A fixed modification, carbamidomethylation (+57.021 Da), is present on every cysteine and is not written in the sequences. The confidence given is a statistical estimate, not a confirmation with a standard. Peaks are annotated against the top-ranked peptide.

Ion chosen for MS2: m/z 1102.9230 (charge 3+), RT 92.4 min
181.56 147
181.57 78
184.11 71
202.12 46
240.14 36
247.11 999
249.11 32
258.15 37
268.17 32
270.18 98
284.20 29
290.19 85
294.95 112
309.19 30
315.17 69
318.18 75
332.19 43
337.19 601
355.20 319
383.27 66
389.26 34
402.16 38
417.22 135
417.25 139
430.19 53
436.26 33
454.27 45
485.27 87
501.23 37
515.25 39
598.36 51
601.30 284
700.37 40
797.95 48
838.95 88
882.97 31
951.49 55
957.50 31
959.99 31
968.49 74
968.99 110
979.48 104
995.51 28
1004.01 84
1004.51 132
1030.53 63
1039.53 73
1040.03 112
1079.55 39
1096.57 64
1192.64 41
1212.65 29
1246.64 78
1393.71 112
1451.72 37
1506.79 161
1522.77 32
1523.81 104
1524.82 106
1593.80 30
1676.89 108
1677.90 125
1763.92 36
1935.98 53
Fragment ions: no ion series assigned
Proposed sequence: no peptide assigned
Observed mass: 3305.747 Da

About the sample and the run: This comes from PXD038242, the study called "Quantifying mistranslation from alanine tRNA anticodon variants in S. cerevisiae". Organism(s): Saccharomyces cerevisiae. Conditions of this sample: material: cells; medium: medium lacking leucine and uracil. The digestion used trypsin. Acquisition details: instrument Orbitrap Eclipse, fragmentation HCD.